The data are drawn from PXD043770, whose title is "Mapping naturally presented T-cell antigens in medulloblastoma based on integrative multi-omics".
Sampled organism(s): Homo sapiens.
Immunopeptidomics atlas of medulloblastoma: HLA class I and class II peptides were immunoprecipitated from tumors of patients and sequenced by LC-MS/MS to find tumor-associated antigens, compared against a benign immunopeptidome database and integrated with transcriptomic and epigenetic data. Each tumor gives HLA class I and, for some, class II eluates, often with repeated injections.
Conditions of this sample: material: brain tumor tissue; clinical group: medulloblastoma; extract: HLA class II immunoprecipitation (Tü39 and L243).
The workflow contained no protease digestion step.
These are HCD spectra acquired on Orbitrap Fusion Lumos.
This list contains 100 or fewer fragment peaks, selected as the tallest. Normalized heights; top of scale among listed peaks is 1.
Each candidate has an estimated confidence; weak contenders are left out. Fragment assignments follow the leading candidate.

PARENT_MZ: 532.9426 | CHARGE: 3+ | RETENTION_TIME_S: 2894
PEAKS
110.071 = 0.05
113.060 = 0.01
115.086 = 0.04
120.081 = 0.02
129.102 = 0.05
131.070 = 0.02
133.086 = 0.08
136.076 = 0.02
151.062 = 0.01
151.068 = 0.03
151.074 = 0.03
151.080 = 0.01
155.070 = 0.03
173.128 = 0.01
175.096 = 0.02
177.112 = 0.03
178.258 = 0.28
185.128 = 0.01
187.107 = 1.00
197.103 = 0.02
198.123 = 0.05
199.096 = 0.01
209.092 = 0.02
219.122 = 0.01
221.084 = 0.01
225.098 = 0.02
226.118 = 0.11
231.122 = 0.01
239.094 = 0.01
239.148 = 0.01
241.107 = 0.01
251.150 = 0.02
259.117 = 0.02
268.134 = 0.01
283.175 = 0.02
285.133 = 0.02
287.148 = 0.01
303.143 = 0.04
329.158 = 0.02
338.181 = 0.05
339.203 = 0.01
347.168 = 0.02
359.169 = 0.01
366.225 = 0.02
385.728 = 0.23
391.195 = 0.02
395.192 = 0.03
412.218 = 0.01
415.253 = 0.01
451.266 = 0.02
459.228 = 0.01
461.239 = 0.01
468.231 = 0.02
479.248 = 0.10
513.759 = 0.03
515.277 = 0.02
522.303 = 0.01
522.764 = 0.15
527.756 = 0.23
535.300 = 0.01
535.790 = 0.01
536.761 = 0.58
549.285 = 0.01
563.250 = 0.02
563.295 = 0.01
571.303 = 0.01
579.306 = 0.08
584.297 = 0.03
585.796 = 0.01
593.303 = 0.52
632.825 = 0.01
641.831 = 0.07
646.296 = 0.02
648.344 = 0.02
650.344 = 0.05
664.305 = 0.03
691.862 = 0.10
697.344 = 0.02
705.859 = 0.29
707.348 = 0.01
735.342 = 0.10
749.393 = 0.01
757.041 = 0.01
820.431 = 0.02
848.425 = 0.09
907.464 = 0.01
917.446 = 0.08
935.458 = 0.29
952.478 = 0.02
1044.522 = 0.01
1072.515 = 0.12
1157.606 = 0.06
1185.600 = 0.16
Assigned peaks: 110.071 = imm. H | 136.076 = imm. Y | 185.128 = internal AI | 187.107 = y2 | 197.103 = internal SH-28 | 198.123 = internal PQ-28 | 225.098 = internal SH | 226.118 = internal PQ | 251.150 = internal HI | 329.158 = b3 | 338.181 = internal ISH | 339.203 = internal IPQ | 359.169 = b7-18^2 | 395.192 = y4-17 | 412.218 = y4 | 451.266 = internal ISHI | 459.228 = b9-18^2 | 468.231 = b9^2 | 527.756 = b10-18^2 | 536.761 = b10^2 | 584.297 = b11-18^2 | 593.303 = b11^2 | 632.825 = b12-18^2 | 641.831 = b12^2 | 646.296 = b6-18 | 664.305 = b6 | 697.344 = b13-17^2 | 705.859 = b13^2 | 707.348 = a7 | 735.342 = b7 | 749.393 = y7 | 820.431 = a8 | 848.425 = b8 | 907.464 = a9 | 917.446 = b9-18 | 935.458 = b9 | 1044.522 = a10 | 1072.515 = b10 | 1157.606 = a11 | 1185.600 = b11
Top hit: DGRAYTAISHIPQPA (99%)
Modified residues: none
Molecular formula: C70H109N21O22
Calculated monoisotopic mass: 1595.8056 Da
Share of listed intensity explained: 70%
Bond coverage: 9 of 14
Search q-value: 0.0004
From protein: Nidogen-2 (NID2, Q14112)
Protein positions: 562-576
Precursor neutral mass: 1595.806 Da
Residues the ladder does not order: D1-R3, A4-T6, P14-A15